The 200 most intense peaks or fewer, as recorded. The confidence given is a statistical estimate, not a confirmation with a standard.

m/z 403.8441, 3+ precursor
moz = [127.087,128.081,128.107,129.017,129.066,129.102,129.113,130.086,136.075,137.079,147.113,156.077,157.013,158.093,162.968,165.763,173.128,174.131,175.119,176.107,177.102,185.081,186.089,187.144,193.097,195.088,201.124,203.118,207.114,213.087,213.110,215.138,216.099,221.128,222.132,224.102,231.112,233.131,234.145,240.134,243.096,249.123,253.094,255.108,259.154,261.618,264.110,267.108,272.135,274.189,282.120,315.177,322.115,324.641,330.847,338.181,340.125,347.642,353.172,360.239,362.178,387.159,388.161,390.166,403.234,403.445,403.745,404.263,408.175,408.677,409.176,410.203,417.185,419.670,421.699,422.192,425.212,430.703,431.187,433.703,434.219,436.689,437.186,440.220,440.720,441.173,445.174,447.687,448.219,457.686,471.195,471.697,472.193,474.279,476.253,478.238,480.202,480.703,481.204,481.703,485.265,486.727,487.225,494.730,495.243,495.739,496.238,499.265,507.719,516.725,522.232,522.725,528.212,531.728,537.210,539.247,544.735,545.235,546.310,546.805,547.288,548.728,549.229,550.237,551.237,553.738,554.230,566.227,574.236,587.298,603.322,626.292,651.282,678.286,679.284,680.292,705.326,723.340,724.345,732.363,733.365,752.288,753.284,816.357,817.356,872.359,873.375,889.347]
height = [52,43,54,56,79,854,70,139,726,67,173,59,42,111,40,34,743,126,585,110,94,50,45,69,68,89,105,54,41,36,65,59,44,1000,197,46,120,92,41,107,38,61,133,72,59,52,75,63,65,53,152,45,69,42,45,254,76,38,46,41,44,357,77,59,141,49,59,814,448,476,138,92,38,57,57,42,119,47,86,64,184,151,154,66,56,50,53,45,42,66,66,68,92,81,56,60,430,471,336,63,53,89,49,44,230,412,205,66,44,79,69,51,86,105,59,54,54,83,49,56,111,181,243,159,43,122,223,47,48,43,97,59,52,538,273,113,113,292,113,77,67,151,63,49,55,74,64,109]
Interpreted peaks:
- 175.119: y1
- 338.181: y2
- 425.212: y3
- 213.110: y3^2+
- 539.247: y5
- 626.292: y6
- 723.340: y7
- 362.178: y7^2+
- 430.703: y8^2+
- 872.359: b9
- 158.093: y1-NH3
- 522.232: y5-NH3
- 261.618: y5-NH3^2+
- 705.326: y7-H2O
- 353.172: y7-H2O^2+
- 421.699: y8-H2O^2+
- 422.192: y8-NH3^2+
- 566.227: b5-H2O
- 193.097: a2
- 129.113: immonium R
- 136.075: immonium Y
- 137.079: immonium Y 13C
- 724.345: y7 13C
Peptide candidates:
1) YGEHPSGGSYR [0.95]
Modifications: none
Chemical formula: C52H72N16O18
Share of listed intensity explained: 16%
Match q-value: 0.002
Species: Cricetulus griseus
Peptide ends: one end was not made by the enzyme
Stretches of unproven order: Y1-E3

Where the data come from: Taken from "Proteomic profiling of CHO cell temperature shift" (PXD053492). Derived from Cricetulus griseus. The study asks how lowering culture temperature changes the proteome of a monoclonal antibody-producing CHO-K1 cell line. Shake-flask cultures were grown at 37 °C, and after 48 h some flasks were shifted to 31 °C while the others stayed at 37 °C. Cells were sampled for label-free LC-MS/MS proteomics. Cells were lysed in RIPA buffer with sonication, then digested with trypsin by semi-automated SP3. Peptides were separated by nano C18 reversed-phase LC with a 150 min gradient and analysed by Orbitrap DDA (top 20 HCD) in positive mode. Sample details: strain: CHO-K1 (monoclonal antibody producing); material: cells; medium: SFM-II; treatment: 37 °C (no shift). The digestion used trypsin. These are HCD spectra acquired on Orbitrap Eclipse.